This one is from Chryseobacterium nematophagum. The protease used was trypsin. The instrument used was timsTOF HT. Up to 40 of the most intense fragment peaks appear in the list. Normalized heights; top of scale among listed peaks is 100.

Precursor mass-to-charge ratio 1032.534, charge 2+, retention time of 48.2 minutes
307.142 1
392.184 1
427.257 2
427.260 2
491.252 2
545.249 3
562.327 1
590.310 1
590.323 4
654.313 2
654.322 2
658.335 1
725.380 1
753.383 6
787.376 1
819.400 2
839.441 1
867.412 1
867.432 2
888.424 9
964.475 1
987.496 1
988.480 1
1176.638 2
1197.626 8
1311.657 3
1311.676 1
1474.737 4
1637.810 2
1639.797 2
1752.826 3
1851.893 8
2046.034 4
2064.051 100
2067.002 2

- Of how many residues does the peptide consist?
  The peptide is 17 residues long.

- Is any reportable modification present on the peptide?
  Yes, it carries carbamidomethylation on C16.

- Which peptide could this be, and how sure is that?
  IVVDYYNPLVTEITHC[Carbamidomethyl]K (99%)

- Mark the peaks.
  307.142 y2, 427.257 b4, 545.249 y4, 562.327 a5, 590.310 y10-H2O++, 590.323 b5, 658.335 y5, 753.383 b6, 787.376 y6, 819.400 y13++, 867.432 b7, 888.424 y7, 964.475 b8, 987.496 y8, 1176.638 b10, 1197.626 y10, 1311.676 y11, 1474.737 y12, 1637.810 y13, 1752.826 y14, 1851.893 y15, 2064.051 precursor

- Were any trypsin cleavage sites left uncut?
  The peptide contains none.

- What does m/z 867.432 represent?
  The ion at m/z 867.432 is b7, corresponding to the first 7 residues (IVVDYYN), charge 1+.

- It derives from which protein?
  Enoyl-CoA hydratase (D1631_00790, A0A3M7TB36), residues 87 to 103; number of other genes with the same peptide: 1.

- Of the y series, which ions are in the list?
  y2, y4, y5, y6, y7, y8, y10, y11, y12, y13, y14 and y15.